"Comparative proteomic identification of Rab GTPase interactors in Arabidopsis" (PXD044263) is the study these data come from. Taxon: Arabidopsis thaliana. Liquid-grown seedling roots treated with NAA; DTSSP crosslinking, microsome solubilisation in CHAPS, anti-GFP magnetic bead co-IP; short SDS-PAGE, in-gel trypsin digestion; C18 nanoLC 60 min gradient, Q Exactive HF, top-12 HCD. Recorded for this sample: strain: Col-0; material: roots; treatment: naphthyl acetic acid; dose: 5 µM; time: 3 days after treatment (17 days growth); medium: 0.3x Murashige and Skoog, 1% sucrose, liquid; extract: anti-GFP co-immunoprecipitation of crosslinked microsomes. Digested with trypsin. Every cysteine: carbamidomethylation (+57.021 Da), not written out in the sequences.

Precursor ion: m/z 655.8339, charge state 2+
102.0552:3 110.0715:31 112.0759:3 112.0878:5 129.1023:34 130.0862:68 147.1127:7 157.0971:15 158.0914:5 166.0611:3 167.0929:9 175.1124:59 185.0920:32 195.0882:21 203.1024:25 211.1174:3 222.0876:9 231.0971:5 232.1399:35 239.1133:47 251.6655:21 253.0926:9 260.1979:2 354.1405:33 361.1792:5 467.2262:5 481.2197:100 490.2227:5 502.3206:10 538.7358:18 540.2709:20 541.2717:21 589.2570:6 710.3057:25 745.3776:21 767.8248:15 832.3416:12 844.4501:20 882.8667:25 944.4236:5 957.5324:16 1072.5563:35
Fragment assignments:
- y1+ +K, 147.1127
- y6+, 745.3776
- y7+ +V, 844.4501
- y8+ +L, 957.5324
- y9+ +D, 1072.5563
- b2+ +TH, 239.1133
- b3+ +D, 354.1405
- b4+ +L, 467.2262
- y1-H2O+, 129.1023
- y1-NH3+, 130.0862
- a2+, 211.1174
- imm. H, 110.0715
- imm. R-NH3, 112.0878
Match: THDLVCANRPK (firm, 99%)
Monoisotopic mass: 1309.6561 Da
Mass error: -2.2 ppm
Bond coverage: 5 of 10
Measured neutral mass: 1309.653 Da